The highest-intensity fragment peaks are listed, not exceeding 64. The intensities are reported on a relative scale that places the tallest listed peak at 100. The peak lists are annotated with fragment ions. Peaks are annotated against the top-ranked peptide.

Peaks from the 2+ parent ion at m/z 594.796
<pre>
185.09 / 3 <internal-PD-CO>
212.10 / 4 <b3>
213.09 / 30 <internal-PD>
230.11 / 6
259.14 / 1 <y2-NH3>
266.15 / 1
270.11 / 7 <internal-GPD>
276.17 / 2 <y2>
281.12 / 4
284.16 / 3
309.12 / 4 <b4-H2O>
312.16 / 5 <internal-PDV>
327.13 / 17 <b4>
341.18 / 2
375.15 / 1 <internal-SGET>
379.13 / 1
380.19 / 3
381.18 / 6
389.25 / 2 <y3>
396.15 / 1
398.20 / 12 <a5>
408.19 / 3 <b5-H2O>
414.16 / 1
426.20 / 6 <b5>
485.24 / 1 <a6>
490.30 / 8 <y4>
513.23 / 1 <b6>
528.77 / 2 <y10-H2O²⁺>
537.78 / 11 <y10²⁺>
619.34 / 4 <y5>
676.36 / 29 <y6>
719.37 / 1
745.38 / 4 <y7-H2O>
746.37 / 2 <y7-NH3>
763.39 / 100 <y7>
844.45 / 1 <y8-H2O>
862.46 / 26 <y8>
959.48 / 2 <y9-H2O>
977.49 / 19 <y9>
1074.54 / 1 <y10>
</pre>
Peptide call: GGPDVSGETLTR 0.99
PTMs: none
Intensity explained: 91%
Backbone bonds with an ion: 9 of 11
Source protein: Cytochrome bc complex cytochrome b subunit (petB, Q9F721)
Position in protein: 243-254
Protein's organism: Chlorobaculum tepidum

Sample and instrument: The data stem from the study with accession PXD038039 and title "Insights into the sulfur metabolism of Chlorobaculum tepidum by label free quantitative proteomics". Source species: Chlorobaculum tepidum TLS. The sample: material: extracellular sulfur globules; time: 40 hours post incubation. The proteins had been digested by trypsin. Fragmentation by HCD.